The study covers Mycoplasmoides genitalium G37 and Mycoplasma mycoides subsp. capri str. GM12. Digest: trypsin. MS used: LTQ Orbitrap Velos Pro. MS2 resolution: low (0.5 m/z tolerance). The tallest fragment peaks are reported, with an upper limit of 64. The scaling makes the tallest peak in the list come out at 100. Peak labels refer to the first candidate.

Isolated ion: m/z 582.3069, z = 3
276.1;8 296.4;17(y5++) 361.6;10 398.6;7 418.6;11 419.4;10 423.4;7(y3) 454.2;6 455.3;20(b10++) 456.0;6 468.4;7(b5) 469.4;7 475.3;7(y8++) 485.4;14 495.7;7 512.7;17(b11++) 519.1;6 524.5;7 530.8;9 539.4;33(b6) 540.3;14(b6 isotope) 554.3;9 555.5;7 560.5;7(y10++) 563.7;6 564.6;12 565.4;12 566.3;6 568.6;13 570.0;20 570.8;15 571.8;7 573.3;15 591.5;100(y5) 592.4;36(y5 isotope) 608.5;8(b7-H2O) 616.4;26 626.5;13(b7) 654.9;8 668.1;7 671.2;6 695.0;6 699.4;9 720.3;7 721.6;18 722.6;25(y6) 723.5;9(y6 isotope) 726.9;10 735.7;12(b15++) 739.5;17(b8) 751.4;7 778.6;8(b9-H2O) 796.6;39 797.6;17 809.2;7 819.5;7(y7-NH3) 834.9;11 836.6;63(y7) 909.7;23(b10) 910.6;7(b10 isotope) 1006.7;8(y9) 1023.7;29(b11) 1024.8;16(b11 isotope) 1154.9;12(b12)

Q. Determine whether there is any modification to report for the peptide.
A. Modifications to report: none.

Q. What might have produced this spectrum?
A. PGAELASLGINMPAFTR
Estimated probability: 0.99

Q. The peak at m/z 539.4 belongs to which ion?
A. The ion observed at m/z 539.4 is b6. It represents the first 6 residues (PGAELA), charge 1+.

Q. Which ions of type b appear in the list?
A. b5, b6, b7, b8, b10, b11, b12 and b15.

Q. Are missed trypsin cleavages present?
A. Missed cleavages: none.